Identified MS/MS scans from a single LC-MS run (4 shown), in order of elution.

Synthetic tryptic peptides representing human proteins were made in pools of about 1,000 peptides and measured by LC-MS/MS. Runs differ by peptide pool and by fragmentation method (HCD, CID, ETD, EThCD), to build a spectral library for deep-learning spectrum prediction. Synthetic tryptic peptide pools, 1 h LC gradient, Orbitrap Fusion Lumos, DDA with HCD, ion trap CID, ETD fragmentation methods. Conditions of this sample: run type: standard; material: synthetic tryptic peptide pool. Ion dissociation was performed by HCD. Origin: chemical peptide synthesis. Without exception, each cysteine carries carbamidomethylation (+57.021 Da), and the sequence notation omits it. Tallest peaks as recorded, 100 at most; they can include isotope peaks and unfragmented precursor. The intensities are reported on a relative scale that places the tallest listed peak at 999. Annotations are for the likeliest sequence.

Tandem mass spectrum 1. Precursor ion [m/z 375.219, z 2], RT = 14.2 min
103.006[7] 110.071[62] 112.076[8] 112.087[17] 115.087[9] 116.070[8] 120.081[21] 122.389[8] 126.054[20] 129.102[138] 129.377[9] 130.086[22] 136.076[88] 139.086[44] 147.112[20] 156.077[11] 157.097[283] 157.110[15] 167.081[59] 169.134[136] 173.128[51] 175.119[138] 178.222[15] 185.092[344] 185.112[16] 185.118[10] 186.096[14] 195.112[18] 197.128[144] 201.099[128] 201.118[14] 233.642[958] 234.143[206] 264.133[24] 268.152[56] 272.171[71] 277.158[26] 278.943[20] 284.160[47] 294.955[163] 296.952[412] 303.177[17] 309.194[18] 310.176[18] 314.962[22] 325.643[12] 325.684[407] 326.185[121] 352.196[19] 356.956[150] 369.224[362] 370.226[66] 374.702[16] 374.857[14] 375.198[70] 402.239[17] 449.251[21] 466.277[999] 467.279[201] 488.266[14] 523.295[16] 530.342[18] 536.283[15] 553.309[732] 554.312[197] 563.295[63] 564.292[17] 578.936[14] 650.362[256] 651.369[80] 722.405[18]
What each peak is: 175.12 [y1 +R], 272.17 [y2 +P], 369.22 [y3 +P], 466.28 [y4 +P], 233.64 [y4²⁺], 553.31 [y5 +S], 277.16 [y5²⁺], 650.36 [y6 +P], 325.68 [y6²⁺], 197.13 [b2 +VP], 284.16 [b3 +S], 157.11 [y1-H2O], 352.20 [y3-NH3], 449.25 [y4-NH3], 536.28 [y5-NH3], 268.15 [y5-H2O²⁺], 169.13 [a2], 157.10 [int(PS-CO)], 167.08 [int(PS-H2O)], 185.09 [int(PS)], 195.11 [int(PP)], 112.09 [imm. R-NH3], 186.10 [int(PS) iso1], 234.14 [y4²⁺ iso1], 326.19 [y6²⁺ iso1], 370.23 [y3 iso1], 467.28 [y4 iso1], 554.31 [y5 iso1], 651.37 [y6 iso1]
First choice: VPSPPPR
ID confidence: 90%

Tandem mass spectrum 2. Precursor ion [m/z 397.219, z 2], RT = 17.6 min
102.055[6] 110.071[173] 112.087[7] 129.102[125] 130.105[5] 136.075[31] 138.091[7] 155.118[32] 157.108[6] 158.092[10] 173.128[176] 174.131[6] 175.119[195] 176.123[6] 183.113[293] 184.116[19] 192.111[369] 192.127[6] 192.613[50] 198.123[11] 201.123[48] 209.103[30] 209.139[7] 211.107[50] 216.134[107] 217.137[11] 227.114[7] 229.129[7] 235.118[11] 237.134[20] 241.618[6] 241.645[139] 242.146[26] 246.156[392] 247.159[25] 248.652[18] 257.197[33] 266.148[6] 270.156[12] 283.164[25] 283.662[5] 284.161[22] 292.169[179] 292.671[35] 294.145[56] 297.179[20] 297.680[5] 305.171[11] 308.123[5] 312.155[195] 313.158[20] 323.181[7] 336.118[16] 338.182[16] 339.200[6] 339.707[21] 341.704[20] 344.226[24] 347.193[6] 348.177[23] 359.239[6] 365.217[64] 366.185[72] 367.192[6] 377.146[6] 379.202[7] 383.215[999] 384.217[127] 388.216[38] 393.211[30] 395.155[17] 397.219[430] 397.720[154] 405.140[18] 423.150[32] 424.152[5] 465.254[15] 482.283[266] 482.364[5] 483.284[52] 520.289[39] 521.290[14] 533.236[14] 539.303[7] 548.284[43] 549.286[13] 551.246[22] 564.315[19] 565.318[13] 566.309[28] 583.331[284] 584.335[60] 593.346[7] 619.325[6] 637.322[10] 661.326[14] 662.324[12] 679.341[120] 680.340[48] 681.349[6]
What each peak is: 175.12 [y1 +R], 246.16 [y2 +A], 383.22 [y3 +H], 482.28 [y4 +V], 241.65 [y4²⁺], 583.33 [y5 +T], 292.17 [y5²⁺], 341.70 [y6²⁺ +V], 211.11 [b2 +(-17.03)-QV], 312.16 [b3 +T], 548.28 [b5 +VH], 619.33 [b6 +A], 157.11 [y1-H2O], 158.09 [y1-NH3], 229.13 [y2-NH3], 366.19 [y3-NH3], 465.25 [y4-NH3], 566.31 [y5-NH3], 283.16 [y5-H2O²⁺], 294.15 [b3-H2O], 393.21 [b4-H2O], 183.11 [a2], 284.16 [a3], 520.29 [a5], 388.22 [p-H2O²⁺], 397.22 [p²⁺], 173.13 [int(VT-CO)], 201.12 [int(VT)], 209.10 [int(HA)], 209.14 [int(VH-CO)], 237.13 [int(VH)], 338.18 [int(TVH)], 110.07 [imm. H], 112.09 [imm. R-NH3], 174.13 [int(VT-CO) iso1], 176.12 [y1 iso1], 184.12 [a2 iso1], 242.15 [y4²⁺ iso1], 247.16 [y2 iso1], 283.66 [y5-H2O²⁺ iso1], 292.67 [y5²⁺ iso1], 313.16 [b3 iso1], 367.19 [y3-NH3 iso1], 384.22 [y3 iso1], 397.72 [p²⁺ iso1], 483.28 [y4 iso1], 521.29 [a5 iso1], 549.29 [b5 iso1], 584.34 [y5 iso1]
First choice: (-17.03)-QVTVHAR
ID confidence: 95%

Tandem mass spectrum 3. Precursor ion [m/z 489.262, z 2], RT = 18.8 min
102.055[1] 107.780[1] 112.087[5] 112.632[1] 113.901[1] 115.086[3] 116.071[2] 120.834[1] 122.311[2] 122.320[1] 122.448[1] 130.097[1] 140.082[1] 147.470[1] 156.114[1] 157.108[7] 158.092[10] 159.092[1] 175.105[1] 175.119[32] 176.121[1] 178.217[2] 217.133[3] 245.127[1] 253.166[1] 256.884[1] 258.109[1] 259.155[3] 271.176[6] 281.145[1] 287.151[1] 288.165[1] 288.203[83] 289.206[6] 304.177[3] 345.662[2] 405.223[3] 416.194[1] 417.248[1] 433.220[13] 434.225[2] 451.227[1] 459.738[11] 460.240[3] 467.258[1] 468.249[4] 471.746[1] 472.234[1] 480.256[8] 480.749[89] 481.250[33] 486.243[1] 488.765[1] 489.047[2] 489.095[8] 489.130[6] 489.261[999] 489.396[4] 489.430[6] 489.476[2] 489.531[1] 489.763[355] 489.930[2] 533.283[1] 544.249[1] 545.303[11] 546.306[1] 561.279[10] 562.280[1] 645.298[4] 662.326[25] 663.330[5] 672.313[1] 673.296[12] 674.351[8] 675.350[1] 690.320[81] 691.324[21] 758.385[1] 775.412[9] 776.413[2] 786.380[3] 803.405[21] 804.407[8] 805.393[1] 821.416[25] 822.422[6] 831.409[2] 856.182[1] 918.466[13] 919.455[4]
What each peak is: 175.12 [y1 +R], 288.20 [y2 +L], 417.25 [y3 +E], 545.30 [y4 +Q], 674.35 [y5 +E], 821.42 [y6 +F], 304.18 [b2 +RF], 433.22 [b3 +E], 561.28 [b4 +Q], 281.15 [b4²⁺], 690.32 [b5 +E], 345.66 [b5²⁺], 803.41 [b6 +L], 157.11 [y1-H2O], 158.09 [y1-NH3], 271.18 [y2-NH3], 287.15 [b2-NH3], 416.19 [b3-NH3], 544.25 [b4-NH3], 672.31 [b5-H2O], 673.30 [b5-NH3], 786.38 [b6-NH3], 405.22 [a3], 533.28 [a4], 662.33 [a5], 775.41 [a6], 480.26 [p-H2O²⁺], 480.75 [p-NH3²⁺], 489.26 [p²⁺], 258.11 [int(EQ)], 102.06 [imm. E], 112.09 [imm. R-NH3], 176.12 [y1 iso1], 289.21 [y2 iso1], 434.23 [b3 iso1], 481.25 [p-NH3²⁺ iso1], 546.31 [y4 iso1], 562.28 [b4 iso1], 663.33 [a5 iso1], 675.35 [y5 iso1], 691.32 [b5 iso1], 776.41 [a6 iso1], 804.41 [b6 iso1], 822.42 [y6 iso1]
First choice: RFEQELR
ID confidence: 95%

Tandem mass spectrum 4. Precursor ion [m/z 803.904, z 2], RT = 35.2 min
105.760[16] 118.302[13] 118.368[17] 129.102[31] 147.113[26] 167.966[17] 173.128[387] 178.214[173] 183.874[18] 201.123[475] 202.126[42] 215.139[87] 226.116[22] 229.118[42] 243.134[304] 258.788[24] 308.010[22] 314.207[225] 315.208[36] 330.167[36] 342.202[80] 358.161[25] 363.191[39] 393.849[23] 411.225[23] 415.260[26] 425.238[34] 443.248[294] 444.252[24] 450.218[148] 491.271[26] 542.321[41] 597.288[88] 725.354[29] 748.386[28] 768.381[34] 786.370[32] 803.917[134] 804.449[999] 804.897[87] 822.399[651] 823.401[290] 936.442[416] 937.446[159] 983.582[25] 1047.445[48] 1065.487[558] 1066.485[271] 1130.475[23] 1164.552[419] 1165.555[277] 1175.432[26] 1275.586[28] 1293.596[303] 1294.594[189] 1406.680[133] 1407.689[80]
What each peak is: 147.11 [y1 +K], 363.19 [y3 +SE], 450.22 [y4 +S], 597.29 [y5 +F], 822.40 [y7 +PQ], 936.44 [y8 +N], 1065.49 [y9 +E], 1164.55 [y10 +V], 1293.60 [y11 +E], 1406.68 [y12 +I], 201.12 [b2 +SI], 314.21 [b3 +I], 443.25 [b4 +E], 542.32 [b5 +V], 129.10 [y1-H2O], 1275.59 [y11-H2O], 425.24 [b4-H2O], 768.38 [b7-NH3], 173.13 [a2], 215.14 [int(IE-CO)], 229.12 [int(EV)], 243.13 [int(IE)], 342.20 [int(IEV)], 358.16 [int(EVE)], 202.13 [b2 iso1], 315.21 [b3 iso1], 444.25 [b4 iso1], 823.40 [y7 iso1], 937.45 [y8 iso1], 1066.49 [y9 iso1], 1165.56 [y10 iso1], 1294.59 [y11 iso1], 1407.69 [y12 iso1]
First choice: SIIEVENPQFSSEK
ID confidence: 99%